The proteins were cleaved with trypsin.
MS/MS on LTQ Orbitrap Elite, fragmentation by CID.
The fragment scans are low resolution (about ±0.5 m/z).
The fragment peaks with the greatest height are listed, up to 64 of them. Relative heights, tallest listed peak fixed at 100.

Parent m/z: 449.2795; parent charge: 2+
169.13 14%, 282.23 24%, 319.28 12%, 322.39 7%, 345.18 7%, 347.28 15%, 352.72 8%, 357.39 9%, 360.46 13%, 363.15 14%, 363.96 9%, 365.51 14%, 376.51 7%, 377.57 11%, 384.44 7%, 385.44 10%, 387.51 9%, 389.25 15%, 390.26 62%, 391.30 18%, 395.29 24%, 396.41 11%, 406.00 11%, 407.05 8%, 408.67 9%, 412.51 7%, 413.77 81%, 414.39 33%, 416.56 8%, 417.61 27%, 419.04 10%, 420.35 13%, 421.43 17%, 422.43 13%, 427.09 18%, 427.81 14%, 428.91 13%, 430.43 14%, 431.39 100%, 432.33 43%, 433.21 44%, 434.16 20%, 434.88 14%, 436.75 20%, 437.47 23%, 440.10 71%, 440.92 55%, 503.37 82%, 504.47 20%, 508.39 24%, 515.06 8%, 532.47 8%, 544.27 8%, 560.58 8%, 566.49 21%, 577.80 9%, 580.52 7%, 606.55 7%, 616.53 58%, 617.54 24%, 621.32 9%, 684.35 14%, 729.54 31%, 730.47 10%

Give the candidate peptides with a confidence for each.
APILLSQR (confidence 0.99)

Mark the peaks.
b2	169.13
b3	282.23
y6^2+	365.51
y3	390.26
y3 isotope	391.30
b4	395.29
y7^2+	413.77
precursor-H2O^2+	440.10
y4	503.37
y4 isotope	504.47
b5	508.39
y5	616.53
y5 isotope	617.54
y6	729.54
y6 isotope	730.47